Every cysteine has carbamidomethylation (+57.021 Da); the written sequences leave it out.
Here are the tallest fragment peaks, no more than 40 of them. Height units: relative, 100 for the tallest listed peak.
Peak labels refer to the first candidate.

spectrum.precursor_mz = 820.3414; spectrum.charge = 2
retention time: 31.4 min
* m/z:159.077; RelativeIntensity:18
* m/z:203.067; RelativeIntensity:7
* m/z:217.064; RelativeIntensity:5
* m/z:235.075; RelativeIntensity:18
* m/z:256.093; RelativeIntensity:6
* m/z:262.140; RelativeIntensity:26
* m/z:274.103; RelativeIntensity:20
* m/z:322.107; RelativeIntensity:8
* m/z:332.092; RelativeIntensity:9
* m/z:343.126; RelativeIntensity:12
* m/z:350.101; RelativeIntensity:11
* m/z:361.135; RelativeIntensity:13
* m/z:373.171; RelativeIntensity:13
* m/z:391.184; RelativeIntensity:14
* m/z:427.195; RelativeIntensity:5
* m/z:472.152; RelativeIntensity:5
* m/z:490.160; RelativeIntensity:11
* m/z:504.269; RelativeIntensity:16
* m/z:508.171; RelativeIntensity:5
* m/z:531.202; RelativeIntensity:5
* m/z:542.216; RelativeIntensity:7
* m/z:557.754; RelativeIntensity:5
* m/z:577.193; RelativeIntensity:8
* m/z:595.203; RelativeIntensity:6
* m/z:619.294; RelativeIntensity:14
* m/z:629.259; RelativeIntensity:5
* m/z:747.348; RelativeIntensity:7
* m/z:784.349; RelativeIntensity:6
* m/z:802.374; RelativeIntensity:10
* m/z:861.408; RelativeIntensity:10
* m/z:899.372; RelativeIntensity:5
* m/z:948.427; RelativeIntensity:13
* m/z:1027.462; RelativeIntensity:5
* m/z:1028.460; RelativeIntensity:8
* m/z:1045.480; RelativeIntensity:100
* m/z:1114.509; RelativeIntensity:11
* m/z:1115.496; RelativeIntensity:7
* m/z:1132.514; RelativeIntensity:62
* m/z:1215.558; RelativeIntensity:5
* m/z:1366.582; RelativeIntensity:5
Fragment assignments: {"b2": 159.077, "internal DS": 203.067, "internal SM[+15.9949]-H2O": 217.064, "internal SM[+15.9949]": 235.075, "b3-H2O": 256.093, "y2": 262.140, "b3": 274.103, "internal SM[+15.9949]S": 322.107, "internal DSM[+15.9949]-H2O": 332.092, "b4-H2O": 343.126, "internal DSM[+15.9949]": 350.101, "b4": 361.135, "y3-H2O": 373.171, "y3": 391.184, "internal PSNQ": 427.195, "b5-H2O": 490.160, "y4": 504.269, "b5": 508.171, "b6-CH4SO": 531.202, "y10-H2O(2+)": 557.754, "b6-H2O": 577.193, "b6": 595.203, "y5": 619.294, "y6": 747.348, "y8": 948.427, "y9-H2O": 1027.462, "y9-NH3": 1028.460, "y9": 1045.480, "y10-H2O": 1114.509, "y10-NH3": 1115.496, "y10": 1132.514, "y12": 1366.582}
Proposed sequence: SADSM[+15.9949]SPSNQDLEDK [99%]
PTMs: oxidation on M5; Formula: C63H102N18O31S; Theoretical neutral mass: 1638.6679 Da; Precursor error: +0.2 ppm; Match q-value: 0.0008; Specificity: one end was not made by the enzyme; Order not shown by the fragments: S1-A2, S8-N9, D14-K15

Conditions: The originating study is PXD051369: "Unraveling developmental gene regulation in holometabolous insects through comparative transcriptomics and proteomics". This one is from Bombyx mori. Conditions of this sample: material: whole animal; time: egg, freshly laid (white); stage: egg. Digestion protease: trypsin. Instrument: Orbitrap Exploris 480; fragmentation: HCD.